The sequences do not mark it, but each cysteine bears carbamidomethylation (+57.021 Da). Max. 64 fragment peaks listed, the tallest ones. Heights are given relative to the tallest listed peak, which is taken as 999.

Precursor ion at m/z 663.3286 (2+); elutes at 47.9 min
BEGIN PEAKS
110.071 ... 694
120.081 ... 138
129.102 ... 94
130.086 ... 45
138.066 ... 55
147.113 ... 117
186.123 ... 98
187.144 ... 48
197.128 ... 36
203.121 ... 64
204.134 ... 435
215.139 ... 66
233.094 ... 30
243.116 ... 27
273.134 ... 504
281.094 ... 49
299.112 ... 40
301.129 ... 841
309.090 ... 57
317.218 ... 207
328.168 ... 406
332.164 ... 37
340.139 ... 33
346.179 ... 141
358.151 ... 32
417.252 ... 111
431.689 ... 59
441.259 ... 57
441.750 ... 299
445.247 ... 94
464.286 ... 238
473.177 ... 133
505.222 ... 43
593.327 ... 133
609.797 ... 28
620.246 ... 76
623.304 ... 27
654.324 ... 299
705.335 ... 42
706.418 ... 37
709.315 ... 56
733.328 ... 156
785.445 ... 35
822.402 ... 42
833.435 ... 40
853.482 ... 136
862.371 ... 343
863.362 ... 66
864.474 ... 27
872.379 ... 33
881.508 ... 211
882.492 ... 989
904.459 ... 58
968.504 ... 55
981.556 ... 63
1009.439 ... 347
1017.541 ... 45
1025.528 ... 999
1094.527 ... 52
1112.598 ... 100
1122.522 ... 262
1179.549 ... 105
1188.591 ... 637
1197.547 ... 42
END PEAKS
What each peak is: {"Imm-H": 110.071, "Imm-F": 120.081, "y1-18": 129.102, "y1-17": 130.086, "y1": 147.113, "y2-18": 186.123, "y2": 204.134, "a2": 273.134, "b2": 301.129, "y3": 317.218, "b3-18": 340.139, "b3": 358.151, "b7(2+)": 431.689, "y4": 464.286, "b4": 473.177, "b8(2+)": 505.222, "y5": 593.327, "b5": 620.246, "precursor-18(2+)": 654.324, "a6": 705.335, "y6": 706.418, "b6": 733.328, "y7": 853.482, "b7": 862.371, "y8": 968.504, "b8": 1009.439, "y9": 1025.528, "a9": 1094.527, "b9": 1122.522, "b10": 1179.549, "y10": 1188.591}
Sequence: HYGDFIEFLGK (very high, 99%)
Mods: none
Formula: C64H88N14O17
Theoretical neutral mass: 1324.6452 Da
Error: -1.9 ppm
Measured neutral mass: 1324.643 Da
Order taken from the database: none

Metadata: Fragmentation method: HCD. Origin: chemical peptide synthesis.